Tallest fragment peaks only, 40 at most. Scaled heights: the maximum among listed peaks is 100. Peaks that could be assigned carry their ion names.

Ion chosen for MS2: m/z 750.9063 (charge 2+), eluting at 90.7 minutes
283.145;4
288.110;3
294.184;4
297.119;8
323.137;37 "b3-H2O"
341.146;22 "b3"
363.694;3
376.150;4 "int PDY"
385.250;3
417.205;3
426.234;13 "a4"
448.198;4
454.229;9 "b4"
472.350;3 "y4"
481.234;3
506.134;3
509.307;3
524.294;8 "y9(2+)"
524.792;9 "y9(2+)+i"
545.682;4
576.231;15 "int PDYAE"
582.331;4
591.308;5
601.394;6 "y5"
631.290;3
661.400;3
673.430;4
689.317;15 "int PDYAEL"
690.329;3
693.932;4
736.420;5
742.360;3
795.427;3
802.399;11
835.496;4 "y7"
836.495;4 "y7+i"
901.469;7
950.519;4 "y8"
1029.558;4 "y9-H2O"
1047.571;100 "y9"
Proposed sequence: [Gln->pyro-Glu]-QTQIPDYAELIVK, 99%
Modifications: cyclisation to pyroglutamate on the N-terminus
Chemical formula: C69H109N15O22
Monoisotopic mass: 1499.7872 Da
Mass error: +7.2 ppm
Matched intensity: 72%
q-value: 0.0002
Protein's organism: Homo sapiens
Residues whose order the peaks leave open: Q1-Q3, Y7-A8, L10-K13

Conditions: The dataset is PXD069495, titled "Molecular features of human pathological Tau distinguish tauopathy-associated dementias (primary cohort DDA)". Sample origin: Homo sapiens. Sample details: material: cerebral cortex; clinical group: chronic traumatic encephalopathy; extract: sarkosyl-insoluble fraction. Enzymatic digestion was performed using trypsin. Run on timsTOF Pro.